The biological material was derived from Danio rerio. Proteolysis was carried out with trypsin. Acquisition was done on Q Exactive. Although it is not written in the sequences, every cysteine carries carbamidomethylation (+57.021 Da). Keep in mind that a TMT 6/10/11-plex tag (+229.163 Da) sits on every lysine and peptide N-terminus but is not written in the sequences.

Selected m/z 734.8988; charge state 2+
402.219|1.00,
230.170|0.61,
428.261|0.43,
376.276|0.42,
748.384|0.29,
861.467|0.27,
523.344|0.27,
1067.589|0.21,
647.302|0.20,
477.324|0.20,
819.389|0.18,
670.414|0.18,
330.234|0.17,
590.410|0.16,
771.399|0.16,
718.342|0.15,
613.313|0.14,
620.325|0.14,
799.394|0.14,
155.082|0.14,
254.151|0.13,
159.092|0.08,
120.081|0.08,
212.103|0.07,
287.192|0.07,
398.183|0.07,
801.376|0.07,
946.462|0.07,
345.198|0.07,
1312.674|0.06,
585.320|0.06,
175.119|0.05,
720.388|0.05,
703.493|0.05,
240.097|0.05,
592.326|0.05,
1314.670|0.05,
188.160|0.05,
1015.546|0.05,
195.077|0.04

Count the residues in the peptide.
It has 8 residues.

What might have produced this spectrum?
GDPNWFFK
Posterior probability: 0.99

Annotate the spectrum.
ion	m/z
imm(F)	120.081
imm(W)	159.092
tag ion	230.170
b1	287.192
y1	376.276
internal-PNW	398.183
b2	402.219
y2	523.344
a4	585.320
b4	613.313
y3	670.414
a5	771.399
b5	799.394
b6	946.462
y6	1067.589

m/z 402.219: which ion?
For m/z 402.219, the assignment is b2: the first 2 residues (GD), charge 1+.